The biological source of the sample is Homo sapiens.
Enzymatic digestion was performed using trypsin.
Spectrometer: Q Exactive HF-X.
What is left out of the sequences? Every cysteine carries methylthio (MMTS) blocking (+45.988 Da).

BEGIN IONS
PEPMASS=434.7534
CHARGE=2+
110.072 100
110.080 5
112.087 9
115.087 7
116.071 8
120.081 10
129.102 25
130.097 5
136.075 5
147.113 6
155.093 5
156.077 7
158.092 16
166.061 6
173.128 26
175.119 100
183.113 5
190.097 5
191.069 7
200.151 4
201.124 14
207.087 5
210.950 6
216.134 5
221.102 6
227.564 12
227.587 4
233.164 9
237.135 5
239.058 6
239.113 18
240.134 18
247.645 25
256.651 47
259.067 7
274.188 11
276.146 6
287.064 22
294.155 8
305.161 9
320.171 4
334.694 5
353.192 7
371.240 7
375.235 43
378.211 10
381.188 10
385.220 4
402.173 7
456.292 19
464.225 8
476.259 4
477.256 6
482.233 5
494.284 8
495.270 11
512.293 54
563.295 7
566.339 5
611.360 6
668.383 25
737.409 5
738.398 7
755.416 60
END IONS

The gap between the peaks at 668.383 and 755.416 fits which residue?
The match is serine (S): gap 87.033, residue mass 87.032.

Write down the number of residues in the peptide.
8 residues.

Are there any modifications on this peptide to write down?
None.

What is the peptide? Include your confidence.
ISGVHTVR [high]

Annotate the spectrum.
110.072  imm H
112.087  imm R-NH3
158.092  y1-NH3+
173.128  a2+
175.119  y1+
183.113  b2-H2O+
201.124  b2+
221.102  int HT-H2O
237.135  int VH
239.113  int HT
240.134  b3-H2O+
247.645  y4-H2O++
256.651  y4++
274.188  y2+
294.155  int GVH
334.694  y6++
375.235  y3+
378.211  y7++
381.188  int SGVH
476.259  b5-H2O+
494.284  y4-H2O+
495.270  y4-NH3+
512.293  y4+
611.360  y5+
668.383  y6+
737.409  y7-H2O+
738.398  y7-NH3+
755.416  y7+

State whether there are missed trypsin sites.
No site was missed.